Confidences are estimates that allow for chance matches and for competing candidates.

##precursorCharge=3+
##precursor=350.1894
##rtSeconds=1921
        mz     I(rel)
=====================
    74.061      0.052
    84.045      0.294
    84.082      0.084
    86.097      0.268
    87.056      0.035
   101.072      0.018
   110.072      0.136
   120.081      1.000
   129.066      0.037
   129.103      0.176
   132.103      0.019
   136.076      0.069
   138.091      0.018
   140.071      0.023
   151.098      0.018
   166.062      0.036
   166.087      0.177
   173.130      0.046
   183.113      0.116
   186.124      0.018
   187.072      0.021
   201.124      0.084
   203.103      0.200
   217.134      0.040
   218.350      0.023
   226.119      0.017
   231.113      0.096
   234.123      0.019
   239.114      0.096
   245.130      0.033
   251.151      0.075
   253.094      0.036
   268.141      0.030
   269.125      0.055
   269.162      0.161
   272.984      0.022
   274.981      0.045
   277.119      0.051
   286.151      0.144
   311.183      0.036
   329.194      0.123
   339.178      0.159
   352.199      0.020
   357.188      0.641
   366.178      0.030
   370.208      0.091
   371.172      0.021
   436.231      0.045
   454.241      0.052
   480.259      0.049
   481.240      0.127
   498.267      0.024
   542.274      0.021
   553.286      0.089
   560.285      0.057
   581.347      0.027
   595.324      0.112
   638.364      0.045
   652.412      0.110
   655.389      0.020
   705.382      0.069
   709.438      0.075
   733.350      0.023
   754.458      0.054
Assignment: ERAPPQTHL
Confidence in the match: 99%
PTMs: none | Chemical formula: C45H73N15O14 | Mass error: +0.2 ppm | Explained intensity: 45% | Cleavages seen: 7 of 8 | Protein match: Large proline-rich protein BAG6 (BAG6, P46379) | Position in protein: 86-94 | Protein's organism: Homo sapiens | Observed mass: 1047.546 Da | Order not shown by the fragments: E1-R2
Explained peaks: {"imm T": 74.06, "imm E-H2O": 84.05, "imm L/I": 86.10, "imm Q": 101.07, "imm H": 110.07, "y1": 132.10, "y2-H2O": 251.15, "b2-H2O": 268.14, "b2-NH3": 269.13, "y2": 269.16, "b2": 286.15, "a3": 329.19, "b3-H2O": 339.18, "y3-H2O": 352.20, "b3": 357.19, "y3": 370.21, "b4-H2O": 436.23, "b4": 454.24, "y4-H2O": 480.26, "y4-NH3": 481.24, "y4": 498.27, "y5": 595.32}

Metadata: The sample comes from Homo sapiens. The sample: extract: MHC class I immunoprecipitated peptides. Protease digestion: not performed. These spectra were measured on orbitrap.